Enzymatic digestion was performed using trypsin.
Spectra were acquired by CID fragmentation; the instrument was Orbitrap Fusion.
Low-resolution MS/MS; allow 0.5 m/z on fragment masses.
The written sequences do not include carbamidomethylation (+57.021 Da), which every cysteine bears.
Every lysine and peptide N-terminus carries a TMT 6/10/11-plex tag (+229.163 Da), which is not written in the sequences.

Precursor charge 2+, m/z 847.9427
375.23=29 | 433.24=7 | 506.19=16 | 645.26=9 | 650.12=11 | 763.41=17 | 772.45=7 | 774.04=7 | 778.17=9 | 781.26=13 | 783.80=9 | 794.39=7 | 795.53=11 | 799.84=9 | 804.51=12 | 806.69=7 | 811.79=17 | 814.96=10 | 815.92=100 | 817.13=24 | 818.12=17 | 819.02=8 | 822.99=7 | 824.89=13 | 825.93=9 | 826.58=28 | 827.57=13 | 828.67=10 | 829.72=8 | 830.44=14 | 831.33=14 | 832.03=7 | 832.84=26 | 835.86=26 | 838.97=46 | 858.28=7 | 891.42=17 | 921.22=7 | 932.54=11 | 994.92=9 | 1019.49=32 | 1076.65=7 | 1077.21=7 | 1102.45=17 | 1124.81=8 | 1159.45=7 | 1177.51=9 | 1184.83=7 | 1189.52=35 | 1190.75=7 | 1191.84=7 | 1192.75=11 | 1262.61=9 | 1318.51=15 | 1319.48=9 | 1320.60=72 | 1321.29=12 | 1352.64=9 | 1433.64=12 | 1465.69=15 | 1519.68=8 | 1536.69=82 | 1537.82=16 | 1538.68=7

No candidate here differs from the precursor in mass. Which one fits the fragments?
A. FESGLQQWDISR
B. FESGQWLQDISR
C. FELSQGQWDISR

A (FESGLQQWDISR). Matched b and y ions per candidate: 13 for A, 10 for B and 10 for C.

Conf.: almost certain, 99%
Fragment assignments: {"1320.60": "b9", "838.97": "precursor-H2O^2+", "1189.52": "y10", "1019.49": "b7", "375.23": "y3", "763.41": "b5", "1102.45": "y9", "891.42": "b6", "506.19": "b2", "1318.51": "y11", "1433.64": "b10", "932.54": "y7", "1319.48": "y11 isotope"}